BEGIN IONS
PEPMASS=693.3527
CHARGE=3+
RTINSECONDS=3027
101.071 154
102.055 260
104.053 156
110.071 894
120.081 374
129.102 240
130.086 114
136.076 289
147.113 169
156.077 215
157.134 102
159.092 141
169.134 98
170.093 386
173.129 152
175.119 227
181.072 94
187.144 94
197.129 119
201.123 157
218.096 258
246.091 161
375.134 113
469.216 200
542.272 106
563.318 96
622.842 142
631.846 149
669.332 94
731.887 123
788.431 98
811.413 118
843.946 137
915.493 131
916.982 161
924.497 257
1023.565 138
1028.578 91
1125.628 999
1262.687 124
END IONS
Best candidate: NMEQIAEHPLEENLAALR
Reliability: 0.99
PTMs: none | Molecular formula: C88H144N26O30S | Share of listed intensity explained: 55% | Bond coverage: 9 of 17 | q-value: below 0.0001 | Neutral mass: 2077.036 Da
Assignments:
y1	175.119
y8	915.493
y9	1028.578
y10	1125.628
y10++	563.318
y11	1262.687
y11++	631.846
y13++	731.887
y14++	788.431
y16++	916.982
b2	246.091
b3	375.134
y11-H2O++	622.842
y15-NH3++	843.946
a2	218.096
Q immonium	101.071
E immonium	102.055
M immonium	104.053
H immonium	110.071

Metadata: The digesting enzyme was trypsin. Fragmentation was carried out by HCD.